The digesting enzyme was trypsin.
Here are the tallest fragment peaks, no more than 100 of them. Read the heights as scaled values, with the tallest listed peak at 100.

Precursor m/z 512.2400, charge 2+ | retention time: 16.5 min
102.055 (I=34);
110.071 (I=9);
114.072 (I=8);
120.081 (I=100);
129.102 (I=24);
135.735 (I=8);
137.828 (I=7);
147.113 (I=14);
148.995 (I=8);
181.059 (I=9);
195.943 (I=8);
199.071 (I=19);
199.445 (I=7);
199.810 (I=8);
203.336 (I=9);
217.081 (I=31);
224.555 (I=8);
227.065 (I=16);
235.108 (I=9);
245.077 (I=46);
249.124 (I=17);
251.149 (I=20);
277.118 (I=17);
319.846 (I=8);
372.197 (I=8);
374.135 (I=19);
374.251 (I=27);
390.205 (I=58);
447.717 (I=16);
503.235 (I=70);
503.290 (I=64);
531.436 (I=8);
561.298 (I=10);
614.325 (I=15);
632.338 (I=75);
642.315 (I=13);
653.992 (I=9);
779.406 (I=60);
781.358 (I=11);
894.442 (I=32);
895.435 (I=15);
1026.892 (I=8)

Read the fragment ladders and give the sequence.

Precursor m/z 512.2400 at 2+ works out to 1022.465 Da neutral mass.

Take water plus a proton (19.018) as the start and read the y series from the C-terminus:
y1 147.113: +128.095 = K
y3 374.251: +227.138 = a gap consistent with A + R, or L/I + N, or Q + V
y4 503.290: +129.039 = E
y5 632.338: +129.048 = E
y6 779.406: +147.068 = F
y7 894.442: +115.036 = D
Remaining mass between the last y ion and MH+: 129.03 = E

From these steps alone: EDFEE[227.138]K.

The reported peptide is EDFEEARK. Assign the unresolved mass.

- AR: calculated 227.138, observed 227.138
Peptide mass: 1022.467 Da (calculated).

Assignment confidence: confident, 99%
What each peak is: 102.055 a1; 120.081 F immonium; 129.102 y1-H2O; 147.113 y1; 217.081 a2; 227.065 b2-H2O; 245.077 b2; 249.124 FE-CO internal; 277.118 FE internal; 374.135 b3-H2O; 374.251 y3; 390.205 y6^2; 447.717 y7^2; 503.235 p-H2O^2; 503.290 y4; 614.325 y5-H2O; 632.338 y5; 779.406 y6; 894.442 y7